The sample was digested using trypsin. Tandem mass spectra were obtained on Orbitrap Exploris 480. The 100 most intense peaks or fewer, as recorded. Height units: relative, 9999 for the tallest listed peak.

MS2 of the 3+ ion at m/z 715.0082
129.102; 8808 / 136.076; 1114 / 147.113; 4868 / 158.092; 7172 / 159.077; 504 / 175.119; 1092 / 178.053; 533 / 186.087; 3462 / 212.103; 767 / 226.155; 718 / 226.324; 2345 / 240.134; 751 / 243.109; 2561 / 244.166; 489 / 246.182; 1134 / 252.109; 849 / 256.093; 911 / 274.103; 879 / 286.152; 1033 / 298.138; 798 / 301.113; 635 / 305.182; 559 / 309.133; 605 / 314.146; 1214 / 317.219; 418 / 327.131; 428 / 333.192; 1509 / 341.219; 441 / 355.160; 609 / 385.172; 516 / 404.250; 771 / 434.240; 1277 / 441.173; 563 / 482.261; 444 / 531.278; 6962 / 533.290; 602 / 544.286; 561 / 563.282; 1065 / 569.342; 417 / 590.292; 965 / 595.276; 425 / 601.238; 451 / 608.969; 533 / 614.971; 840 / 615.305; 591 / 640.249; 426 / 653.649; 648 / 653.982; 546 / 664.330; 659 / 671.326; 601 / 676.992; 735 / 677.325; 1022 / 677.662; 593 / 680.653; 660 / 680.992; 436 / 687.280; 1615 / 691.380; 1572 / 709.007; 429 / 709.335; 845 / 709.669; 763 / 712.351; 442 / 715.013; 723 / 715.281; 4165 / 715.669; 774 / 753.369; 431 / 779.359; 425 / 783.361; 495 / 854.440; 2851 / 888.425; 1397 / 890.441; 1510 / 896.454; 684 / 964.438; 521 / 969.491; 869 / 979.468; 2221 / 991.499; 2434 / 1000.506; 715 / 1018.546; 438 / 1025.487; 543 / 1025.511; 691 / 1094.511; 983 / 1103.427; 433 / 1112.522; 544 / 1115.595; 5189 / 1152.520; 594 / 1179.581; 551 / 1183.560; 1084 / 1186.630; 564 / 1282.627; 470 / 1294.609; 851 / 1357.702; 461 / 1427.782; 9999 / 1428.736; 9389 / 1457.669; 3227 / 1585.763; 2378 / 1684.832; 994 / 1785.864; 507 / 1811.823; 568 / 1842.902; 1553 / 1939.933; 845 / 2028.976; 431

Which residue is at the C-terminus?
Lysine [K].

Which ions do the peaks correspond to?
147.113 → y1+ +K
333.192 → y2+ +W
434.240 → y3+ +T
563.282 → y4+ +E
691.380 → y5+ +K
854.440 → y6+ +Y
991.499 → y7+ +H
1179.581 → y9+ +ST
590.292 → y9++
1294.609 → y10+ +D
1457.669 → y11+ +Y
1585.763 → y12+ +K
1684.832 → y13+ +V
1842.902 → y15+ +GT
614.971 → y15+++
979.468 → y16++ +D
2028.976 → y17+ +A
676.992 → y17+++
186.087 → b2+ +NA
301.113 → b3+ +D
964.438 → b9+
1152.520 → b11+ +ST
129.102 → y1-H2O+
1939.933 → y16-H2O+
441.173 → b5-H2O+
158.092 → a2+
709.007 → precursor-H2O+++
709.335 → precursor-NH3+++
715.013 → precursor+++
256.093 → DGT-H2O internal
274.103 → DGT internal
136.076 → Y immonium
615.305 → y15+++ isotope
677.325 → y17+++ isotope
677.662 → y17+++ 2nd isotope
709.669 → precursor-NH3+++ isotope

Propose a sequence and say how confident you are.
{"NADGTVKYDSTHYKETWK": "99%"}
Probable second peptide in the scan: AGNAPKDEIESAVK (2+, m/z 714.87): b3+ 243.109, y2+ 246.182, b4+ 314.146, y3+ 317.219, y4+ 404.250, y5+ 533.290, b8+ 783.361, y8+ 890.441, y9+ 1018.546, b10+ 1025.487, b11+ 1112.522, y10+ 1115.595, b12+ 1183.560, y11+ 1186.630, b13+ 1282.627, y13+ 1357.702